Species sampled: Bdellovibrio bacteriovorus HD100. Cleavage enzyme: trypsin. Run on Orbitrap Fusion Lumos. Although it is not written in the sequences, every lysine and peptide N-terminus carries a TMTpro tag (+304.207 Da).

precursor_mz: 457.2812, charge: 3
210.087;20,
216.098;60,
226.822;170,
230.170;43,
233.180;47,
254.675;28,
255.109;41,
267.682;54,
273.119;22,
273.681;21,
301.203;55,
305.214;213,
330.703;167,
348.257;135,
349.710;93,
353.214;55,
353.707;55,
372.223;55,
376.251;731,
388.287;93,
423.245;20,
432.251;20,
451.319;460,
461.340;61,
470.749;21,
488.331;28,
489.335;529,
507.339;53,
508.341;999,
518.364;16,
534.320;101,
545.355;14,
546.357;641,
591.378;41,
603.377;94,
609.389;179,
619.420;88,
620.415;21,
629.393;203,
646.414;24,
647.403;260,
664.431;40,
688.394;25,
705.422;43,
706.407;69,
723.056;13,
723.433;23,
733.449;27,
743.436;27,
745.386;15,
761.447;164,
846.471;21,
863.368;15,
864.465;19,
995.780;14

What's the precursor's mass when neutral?
Taking the proton mass 1.00728 off the m/z and then multiplying by 3 gives 1368.822 Da.

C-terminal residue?
K, lysine.

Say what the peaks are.
216.098: internal TN
254.675: y2++
255.109: internal GTN-H2O
273.119: internal GTN
305.214: cleaved tag
348.257: a1
353.214: y4-H2O++
353.707: y4-NH3++
376.251: b1
432.251: y6-H2O++
451.319: y1
461.340: a2
489.335: b2
508.341: y2
518.364: a3
546.357: b3
591.378: y3-H2O
609.389: y3
629.393: b4-H2O
647.403: b4
705.422: y4-H2O
706.407: y4-NH3
723.433: y4
733.449: a5
743.436: b5-H2O
761.447: b5

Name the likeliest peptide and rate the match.
1) ALGTNTGK | 0.99

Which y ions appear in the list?
y1, y2, y3 and y4.

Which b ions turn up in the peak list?
b1, b2, b3, b4 and b5.

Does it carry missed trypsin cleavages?
No.